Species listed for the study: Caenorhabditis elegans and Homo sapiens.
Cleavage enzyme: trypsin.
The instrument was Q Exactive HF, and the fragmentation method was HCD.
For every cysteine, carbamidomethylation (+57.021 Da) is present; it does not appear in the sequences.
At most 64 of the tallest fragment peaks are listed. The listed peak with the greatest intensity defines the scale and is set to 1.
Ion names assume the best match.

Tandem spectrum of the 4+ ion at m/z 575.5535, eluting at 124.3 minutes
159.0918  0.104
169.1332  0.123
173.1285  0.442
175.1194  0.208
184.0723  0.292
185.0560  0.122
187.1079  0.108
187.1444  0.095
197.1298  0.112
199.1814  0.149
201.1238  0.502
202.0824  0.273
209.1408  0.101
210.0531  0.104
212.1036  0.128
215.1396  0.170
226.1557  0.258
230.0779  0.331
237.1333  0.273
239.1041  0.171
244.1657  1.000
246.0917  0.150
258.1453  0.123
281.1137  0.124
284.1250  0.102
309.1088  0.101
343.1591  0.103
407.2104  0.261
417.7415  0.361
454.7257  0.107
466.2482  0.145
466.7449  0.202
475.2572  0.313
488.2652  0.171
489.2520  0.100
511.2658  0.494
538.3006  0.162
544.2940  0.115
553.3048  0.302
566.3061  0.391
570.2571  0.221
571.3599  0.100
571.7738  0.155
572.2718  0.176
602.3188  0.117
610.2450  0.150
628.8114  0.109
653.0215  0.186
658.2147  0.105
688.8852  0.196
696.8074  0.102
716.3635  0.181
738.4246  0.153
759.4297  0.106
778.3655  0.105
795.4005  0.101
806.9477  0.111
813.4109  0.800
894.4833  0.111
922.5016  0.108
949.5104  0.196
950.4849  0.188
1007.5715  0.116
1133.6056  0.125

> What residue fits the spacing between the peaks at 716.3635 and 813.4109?
Subtraction gives 97.0474, which matches the residue mass of proline (P) (97.0528).

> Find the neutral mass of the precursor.
By the relation M = (m/z − 1.00728) × 4, M is 2298.185 Da.

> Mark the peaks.
mz,ion
244.17,y2
813.41,y8
230.08,b2
202.08,a2
407.21,y8++
226.16,y2-H2O
570.26,internal PNATGE
688.89,y13++
950.48,y9
653.02,y18+++
716.36,y7
538.30,y15+++
738.42,y14++
602.32,y6
806.95,y15++
187.11,y3++
343.16,b3
284.13,internal GEP
795.40,y8-H2O

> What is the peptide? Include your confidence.
- NDLMNVHVSLILHPNATGEPK, 0.99

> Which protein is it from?
CTP synthase (ctps-1, A0A8S4QD99, Caenorhabditis elegans), residues 197 to 217.

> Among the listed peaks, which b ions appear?
b2 and b3.